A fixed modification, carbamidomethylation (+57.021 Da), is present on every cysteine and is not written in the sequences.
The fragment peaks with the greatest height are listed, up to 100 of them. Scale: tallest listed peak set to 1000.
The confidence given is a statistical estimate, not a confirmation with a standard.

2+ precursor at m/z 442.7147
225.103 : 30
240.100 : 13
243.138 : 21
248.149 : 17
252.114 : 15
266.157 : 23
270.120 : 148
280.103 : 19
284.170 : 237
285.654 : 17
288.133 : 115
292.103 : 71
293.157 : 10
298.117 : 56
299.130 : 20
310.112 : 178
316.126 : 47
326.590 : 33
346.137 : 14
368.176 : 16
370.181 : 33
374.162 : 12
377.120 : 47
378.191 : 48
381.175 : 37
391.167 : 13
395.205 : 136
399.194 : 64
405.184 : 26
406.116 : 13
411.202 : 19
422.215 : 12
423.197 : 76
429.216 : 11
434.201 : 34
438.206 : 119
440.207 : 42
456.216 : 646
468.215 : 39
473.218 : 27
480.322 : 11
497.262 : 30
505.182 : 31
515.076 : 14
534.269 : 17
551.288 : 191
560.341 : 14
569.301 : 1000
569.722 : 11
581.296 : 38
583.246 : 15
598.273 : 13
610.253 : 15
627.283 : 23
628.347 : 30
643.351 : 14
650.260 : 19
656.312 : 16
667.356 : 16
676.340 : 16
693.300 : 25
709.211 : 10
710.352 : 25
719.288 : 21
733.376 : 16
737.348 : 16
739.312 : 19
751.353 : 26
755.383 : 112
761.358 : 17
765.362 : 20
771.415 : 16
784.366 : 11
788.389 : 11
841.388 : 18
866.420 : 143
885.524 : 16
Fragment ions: y2 +HK at 284.170, y3 +D at 399.194, y4 +G at 456.216, y5 +L at 569.301, y6 +W at 755.383, y6++ at 378.191, b2 +EW at 316.126, b3 +L at 429.216, y2-H2O at 266.157, y4-H2O at 438.206, y5-H2O at 551.288, b2-H2O at 298.117, b3-H2O at 411.202, b4-H2O at 468.215, b5-H2O at 583.246, a2 at 288.133, precursor-NH3++ at 434.201, internal-GDH at 310.112, internal-LGDH at 423.197
Sequences that fit:
- EWLGDHK, 0.98
PTMs: none | Molecular formula: C40H57N11O12 | Backbone bonds with an ion: 5 of 6 | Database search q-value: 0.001 | Neutral mass: 883.415 Da | Stretches of unproven order: H6-K7

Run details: Protease used: trypsin. The spectra were recorded on timsTOF Pro.